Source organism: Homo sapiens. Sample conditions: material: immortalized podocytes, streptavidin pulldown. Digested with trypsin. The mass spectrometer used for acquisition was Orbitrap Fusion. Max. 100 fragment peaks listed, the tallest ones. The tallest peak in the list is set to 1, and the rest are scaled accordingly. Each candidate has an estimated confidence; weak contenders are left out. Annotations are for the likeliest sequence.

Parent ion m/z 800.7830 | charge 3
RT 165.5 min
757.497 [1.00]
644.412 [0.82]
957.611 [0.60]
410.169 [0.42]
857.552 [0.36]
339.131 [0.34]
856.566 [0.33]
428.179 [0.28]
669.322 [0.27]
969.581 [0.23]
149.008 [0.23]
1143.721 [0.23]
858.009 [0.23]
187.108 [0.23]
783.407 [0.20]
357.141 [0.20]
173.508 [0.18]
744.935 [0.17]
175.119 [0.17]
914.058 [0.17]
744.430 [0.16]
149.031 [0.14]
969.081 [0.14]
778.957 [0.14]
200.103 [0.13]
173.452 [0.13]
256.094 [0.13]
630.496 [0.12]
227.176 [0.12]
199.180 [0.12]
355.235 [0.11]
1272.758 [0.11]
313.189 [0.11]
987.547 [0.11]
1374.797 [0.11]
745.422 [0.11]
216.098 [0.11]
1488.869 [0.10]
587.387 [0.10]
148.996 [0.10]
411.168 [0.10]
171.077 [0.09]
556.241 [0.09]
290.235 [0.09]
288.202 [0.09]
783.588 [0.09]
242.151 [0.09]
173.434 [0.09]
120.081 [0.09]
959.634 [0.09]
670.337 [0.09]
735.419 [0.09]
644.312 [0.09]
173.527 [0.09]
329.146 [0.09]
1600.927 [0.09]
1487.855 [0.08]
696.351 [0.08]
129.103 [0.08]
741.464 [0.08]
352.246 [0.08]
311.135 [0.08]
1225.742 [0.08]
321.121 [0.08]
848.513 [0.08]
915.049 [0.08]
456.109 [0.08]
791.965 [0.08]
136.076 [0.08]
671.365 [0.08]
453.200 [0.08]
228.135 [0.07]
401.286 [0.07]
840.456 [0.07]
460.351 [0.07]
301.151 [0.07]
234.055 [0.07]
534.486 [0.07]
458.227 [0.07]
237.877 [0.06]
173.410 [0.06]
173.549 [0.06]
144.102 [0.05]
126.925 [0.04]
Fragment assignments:
  175.119 y1
  187.108 int SV
  199.180 int LI-CO
  200.103 int AQ
  216.098 int NT
  227.176 int LI
  228.135 int IN
  242.151 int QL
  256.094 b3-H2O
  288.202 y2
  301.151 int TAQ
  313.189 int AQL
  355.235 int QLI
  357.141 b4-H2O
  401.286 y3
  428.179 b5-H2O
  458.227 int INTE
  556.241 b6-H2O
  587.387 y5
  644.412 y6
  669.322 b7-H2O
  735.419 y13-H2O++
  744.430 y13++
  744.935 y13++ isotope
  757.497 y7
  791.965 y14-H2O++
  848.513 y15-H2O++
  856.566 y8
  914.058 y16++
  957.611 y9
  969.081 y17-H2O++
  969.581 y17-NH3++
  1143.721 y10
  1272.758 y11
  1487.855 y13
  1488.869 y13 isotope
  1600.927 y14
Best match: EGSTAQLIINTEK[Carboxymethyl]TVIGSVLLR
How sure: favoured, 75%
Lower-ranked matches: none